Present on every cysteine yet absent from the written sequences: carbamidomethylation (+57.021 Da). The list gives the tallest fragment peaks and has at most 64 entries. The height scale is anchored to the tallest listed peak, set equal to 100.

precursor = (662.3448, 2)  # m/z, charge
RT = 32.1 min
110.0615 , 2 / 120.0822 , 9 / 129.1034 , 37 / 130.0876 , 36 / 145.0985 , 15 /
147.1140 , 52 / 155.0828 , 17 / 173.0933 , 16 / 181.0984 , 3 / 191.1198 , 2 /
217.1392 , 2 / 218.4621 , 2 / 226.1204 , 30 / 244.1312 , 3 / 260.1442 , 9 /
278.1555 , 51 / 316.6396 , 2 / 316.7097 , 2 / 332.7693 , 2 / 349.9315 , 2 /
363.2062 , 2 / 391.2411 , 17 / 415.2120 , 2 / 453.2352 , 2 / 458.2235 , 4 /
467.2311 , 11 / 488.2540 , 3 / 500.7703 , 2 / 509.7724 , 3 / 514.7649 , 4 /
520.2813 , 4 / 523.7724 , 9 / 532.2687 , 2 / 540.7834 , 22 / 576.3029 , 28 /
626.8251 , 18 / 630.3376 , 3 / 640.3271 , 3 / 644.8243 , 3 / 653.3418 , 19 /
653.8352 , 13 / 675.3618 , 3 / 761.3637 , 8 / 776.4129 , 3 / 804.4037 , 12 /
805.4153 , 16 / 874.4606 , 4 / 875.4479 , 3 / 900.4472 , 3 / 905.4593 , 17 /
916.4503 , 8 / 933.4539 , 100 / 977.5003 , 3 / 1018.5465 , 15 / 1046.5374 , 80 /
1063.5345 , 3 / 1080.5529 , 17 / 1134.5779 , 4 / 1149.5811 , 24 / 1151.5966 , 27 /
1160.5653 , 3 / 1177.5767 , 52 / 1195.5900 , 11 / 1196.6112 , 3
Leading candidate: ATAFQREELMK
Est. probability: 0.99
Runners-up: none
Molecular formula: C57H94N16O18S
Calculated monoisotopic mass: 1322.6653 Da
Species: Homo sapiens
Order taken from the database: F4-R6
Peak annotations:
y_1+: 147.1140
y_2+: 278.1555
y_3+: 391.2411
y_4+: 520.2813
y_8+: 1080.5529
y_8++: 540.7834
y_9+: 1151.5966
y_9++: 576.3029
y_10++: 626.8251
b_2+: 173.0933
b_3+: 244.1312
b_6+: 675.3618
b_7+: 804.4037
b_8+: 933.4539
b_8++: 467.2311
b_9+: 1046.5374
b_9++: 523.7724
b_10+: 1177.5767
y_1-H2O+: 129.1034
y_1-NH3+: 130.0876
y_2-H2O+: 260.1442
y_8-NH3+: 1063.5345
y_8-NH3++: 532.2687
y_9-NH3+: 1134.5779
b_2-H2O+: 155.0828
b_3-H2O+: 226.1204
b_8-H2O++: 458.2235
b_9-H2O++: 514.7649
a_2+: 145.0985
a_7+: 776.4129
a_8+: 905.4593
a_9+: 1018.5465
a_10+: 1149.5811
precursor-H2O++: 653.3418
precursor-NH3++: 653.8352
imm(F): 120.0822

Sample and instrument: This one is from Homo sapiens. Digestion of the proteins employed trypsin. The fragments were produced by HCD.